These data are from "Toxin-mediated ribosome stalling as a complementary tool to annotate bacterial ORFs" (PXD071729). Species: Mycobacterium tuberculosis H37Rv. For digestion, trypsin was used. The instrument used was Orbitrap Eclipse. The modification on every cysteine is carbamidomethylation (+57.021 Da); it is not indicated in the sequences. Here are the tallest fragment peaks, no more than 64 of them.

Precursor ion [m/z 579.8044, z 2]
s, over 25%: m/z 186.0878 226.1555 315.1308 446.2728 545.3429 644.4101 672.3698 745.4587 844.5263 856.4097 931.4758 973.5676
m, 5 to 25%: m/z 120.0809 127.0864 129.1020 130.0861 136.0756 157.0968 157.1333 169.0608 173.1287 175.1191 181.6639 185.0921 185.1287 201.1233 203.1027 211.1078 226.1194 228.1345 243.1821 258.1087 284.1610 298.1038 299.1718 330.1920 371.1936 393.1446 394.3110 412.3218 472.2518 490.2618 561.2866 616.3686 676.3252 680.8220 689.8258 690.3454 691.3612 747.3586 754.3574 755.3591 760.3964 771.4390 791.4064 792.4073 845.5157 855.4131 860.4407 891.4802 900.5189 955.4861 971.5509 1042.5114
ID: VQALADALDDK (very likely)
Modifications: none
Error: +1.2 ppm
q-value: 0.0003
Organism: Mycobacterium tuberculosis
Order not fixed by the main ion series: V1-Q2, A7-K11
Annotation:
ion	m/z
y5	561.2866
y6	676.3252
y7	747.3586
y8	860.4407
y9	931.4758
b2	228.1345
b3	299.1718
y1-H2O	129.1020
y1-NH3	130.0861
y10-NH3	1042.5114
b2-NH3	211.1078
Probably mixed in: GQEVTVVGTLR (2+), giving y1 175.1191, b2 186.0878, b3 315.1308, y4 446.2728, y5 545.3429, y6 644.4101, y7 745.4587, y8 844.5263, y9 973.5676